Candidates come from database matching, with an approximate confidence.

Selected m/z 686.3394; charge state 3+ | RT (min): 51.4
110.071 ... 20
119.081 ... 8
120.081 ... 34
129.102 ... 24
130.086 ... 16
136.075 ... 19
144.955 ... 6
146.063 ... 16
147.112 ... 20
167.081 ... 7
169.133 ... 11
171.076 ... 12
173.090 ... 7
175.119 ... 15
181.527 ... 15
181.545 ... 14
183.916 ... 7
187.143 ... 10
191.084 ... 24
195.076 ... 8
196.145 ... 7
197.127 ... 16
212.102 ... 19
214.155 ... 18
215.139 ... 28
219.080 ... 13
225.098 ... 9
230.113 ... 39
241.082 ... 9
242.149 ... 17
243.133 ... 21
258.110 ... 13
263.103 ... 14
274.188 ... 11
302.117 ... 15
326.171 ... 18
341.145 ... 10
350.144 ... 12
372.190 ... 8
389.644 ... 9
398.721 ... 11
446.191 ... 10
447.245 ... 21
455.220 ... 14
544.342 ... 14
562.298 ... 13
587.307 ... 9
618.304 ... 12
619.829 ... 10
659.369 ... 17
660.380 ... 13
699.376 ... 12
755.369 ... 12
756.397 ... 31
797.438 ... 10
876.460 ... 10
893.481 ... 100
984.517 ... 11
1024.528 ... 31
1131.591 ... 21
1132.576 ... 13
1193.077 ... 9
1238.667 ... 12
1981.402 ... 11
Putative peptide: MSTQELETLMPHDLVNAK (high, 90%)
PTMs: none
Mass error: -0.3 ppm
Stretches of unproven order: M1-S2, T3-E7, T8-L9, L14-A17
Explained peaks:
110.071: H immonium
129.102: y1-H2O
130.086: y1-NH3
147.112: y1
191.084: a2
219.080: b2
302.117: b3-H2O
350.144: internal PHD
398.721: y7^2+
447.245: y8^2+
544.342: y5
562.298: internal PHDLV
619.829: y11^2+
659.369: y6
876.460: y8-NH3
893.481: y8
1024.528: y9
1238.667: y11

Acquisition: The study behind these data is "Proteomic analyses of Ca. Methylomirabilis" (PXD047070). Sample origin: Methylomirabilis (SeqCode). The sample: treatment: methane-dependent complete denitrification; method: LC-MS/MS data-dependent acquisition. For digestion, trypsin was used. Which fragmentation method? HCD.